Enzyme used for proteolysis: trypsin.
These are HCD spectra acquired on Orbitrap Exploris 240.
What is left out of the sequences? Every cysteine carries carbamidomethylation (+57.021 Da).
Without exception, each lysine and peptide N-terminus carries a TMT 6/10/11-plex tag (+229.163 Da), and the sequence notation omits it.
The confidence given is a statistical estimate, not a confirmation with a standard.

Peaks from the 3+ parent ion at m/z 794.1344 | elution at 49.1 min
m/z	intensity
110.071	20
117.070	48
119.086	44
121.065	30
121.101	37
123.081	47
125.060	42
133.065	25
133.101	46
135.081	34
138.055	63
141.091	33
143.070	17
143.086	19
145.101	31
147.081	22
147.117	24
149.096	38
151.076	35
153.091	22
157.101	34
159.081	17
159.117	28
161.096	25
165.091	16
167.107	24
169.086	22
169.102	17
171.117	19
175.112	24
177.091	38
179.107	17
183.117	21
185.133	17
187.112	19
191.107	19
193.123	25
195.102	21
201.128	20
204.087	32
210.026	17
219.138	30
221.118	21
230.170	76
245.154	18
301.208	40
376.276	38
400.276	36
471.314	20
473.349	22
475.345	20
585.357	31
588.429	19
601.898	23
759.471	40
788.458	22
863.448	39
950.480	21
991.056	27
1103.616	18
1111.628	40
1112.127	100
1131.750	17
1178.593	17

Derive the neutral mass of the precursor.
Taking the proton mass 1.00728 off the m/z and then multiplying by 3 gives 2379.381 Da.

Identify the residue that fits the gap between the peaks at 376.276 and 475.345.
They sit 99.069 apart, and that matches valine (V) (residue mass 99.068).

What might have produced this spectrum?
AVANYDSVEAGEKLVK, 0.99

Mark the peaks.
376.276 [y1] | 475.345 [y2] | 588.429 [y3] | 473.349 [y4^2+] | 1131.750 [y6] | 601.898 [y7^2+] | 759.471 [y10^2+] | 991.056 [y14^2+] | 301.208 [b1] | 400.276 [b2] | 471.314 [b3] | 585.357 [b4] | 863.448 [b6] | 950.480 [b7] | 1178.593 [b9] | 788.458 [p-NH3^3+] | 230.170 [whole tag]

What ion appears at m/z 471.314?
That peak, m/z 471.314, is b3: the first 3 residues (AVA), charge 1+.

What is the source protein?
Peroxisomal multifunctional enzyme type 2 (Hsd17b4, P51660), residues 69 to 84.

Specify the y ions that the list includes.
y1, y2, y3, y4, y6, y7, y10 and y14.

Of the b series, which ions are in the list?
b1, b2, b3, b4, b6, b7 and b9.